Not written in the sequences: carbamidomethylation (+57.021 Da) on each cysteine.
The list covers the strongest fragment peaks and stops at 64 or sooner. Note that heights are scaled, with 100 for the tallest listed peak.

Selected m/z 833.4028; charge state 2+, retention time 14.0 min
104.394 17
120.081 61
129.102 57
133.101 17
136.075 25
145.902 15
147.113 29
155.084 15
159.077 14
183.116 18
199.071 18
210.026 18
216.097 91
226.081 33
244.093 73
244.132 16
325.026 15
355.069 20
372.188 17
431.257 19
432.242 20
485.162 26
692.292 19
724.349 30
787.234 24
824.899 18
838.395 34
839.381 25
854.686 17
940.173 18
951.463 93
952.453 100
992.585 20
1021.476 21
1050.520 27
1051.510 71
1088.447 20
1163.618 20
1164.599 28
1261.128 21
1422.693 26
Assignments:
ion	m/z
y1-H2O	129.102
Imm-Y	136.075
y1	147.113
a2	216.097
b2-H2O	226.081
b2	244.093
internal NGSL	372.188
y4	432.242
b5-NH3	485.162
y6	724.349
prec-NH3++	824.899
y7	839.381
y8	952.453
y9	1051.510
y10	1164.599
y13	1422.693
Ranking:
1. NENGSLVLDEYGQ(deam)VK | 90%
Mass error: +1.0 ppm; Cleavages seen: 8 of 14; Protein: Major vault protein alpha (mvpA, P34118); Order taken from the database: N1-E2, N3-S5, E10-Y11, G12-V14

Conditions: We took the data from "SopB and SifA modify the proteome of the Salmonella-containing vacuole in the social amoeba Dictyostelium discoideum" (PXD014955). The study's record names Dictyostelium discoideum and Salmonella enterica subsp. enterica serovar Typhimurium str. 14028S. Experimental condition: fraction: gel slice 2. The protein sample was treated with trypsin for digestion. Mass spectrometer: Q Exactive. Fragmentation method: HCD.